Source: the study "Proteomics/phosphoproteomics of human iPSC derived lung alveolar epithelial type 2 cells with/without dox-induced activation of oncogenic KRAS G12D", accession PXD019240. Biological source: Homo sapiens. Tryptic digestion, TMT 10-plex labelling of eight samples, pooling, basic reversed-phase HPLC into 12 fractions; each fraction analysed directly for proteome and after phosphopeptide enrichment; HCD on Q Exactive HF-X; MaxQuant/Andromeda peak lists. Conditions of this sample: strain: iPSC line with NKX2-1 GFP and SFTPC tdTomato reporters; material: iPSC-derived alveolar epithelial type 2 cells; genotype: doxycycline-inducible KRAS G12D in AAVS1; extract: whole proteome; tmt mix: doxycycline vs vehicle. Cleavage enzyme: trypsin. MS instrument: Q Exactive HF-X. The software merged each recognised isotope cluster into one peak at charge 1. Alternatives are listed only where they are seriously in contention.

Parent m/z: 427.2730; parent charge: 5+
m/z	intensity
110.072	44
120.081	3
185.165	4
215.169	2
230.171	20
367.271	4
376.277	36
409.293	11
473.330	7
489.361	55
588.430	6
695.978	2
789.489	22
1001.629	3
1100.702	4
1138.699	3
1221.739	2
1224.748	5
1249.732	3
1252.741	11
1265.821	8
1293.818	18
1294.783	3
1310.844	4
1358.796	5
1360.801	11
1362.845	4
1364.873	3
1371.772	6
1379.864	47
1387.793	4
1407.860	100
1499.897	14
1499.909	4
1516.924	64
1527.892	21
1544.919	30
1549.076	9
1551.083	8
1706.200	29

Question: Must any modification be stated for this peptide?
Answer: Yes, as follows: a TMT 6/10/11-plex tag on the N-terminus, a TMT 6/10/11-plex tag on K2, a TMT 6/10/11-plex tag on K5 and a TMT 6/10/11-plex tag on K10.

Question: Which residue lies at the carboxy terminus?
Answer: Lysine (K)

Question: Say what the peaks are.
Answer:
- y1 +K(+229.16), 376.28
- y2 +I, 489.36
- y3 +V, 588.43
- b3 +(+229.16)-SK(+229.16)D, 789.49
- b5 +FK(+229.16), 1293.82
- b6 +N, 1407.86
- b7 +H, 1544.92
- b7-17, 1527.89
- a5, 1265.82
- a6, 1379.86
- a7, 1516.92
- imm H, 110.07
- imm F, 120.08
- cleaved tag, 230.17

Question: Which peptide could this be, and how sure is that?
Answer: (+229.16)-SK(+229.16)DFK(+229.16)NHVIK(+229.16), confident, 99%

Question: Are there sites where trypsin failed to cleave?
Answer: 2, C-terminal to K2 and K5.

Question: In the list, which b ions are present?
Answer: b3, b5, b6 and b7.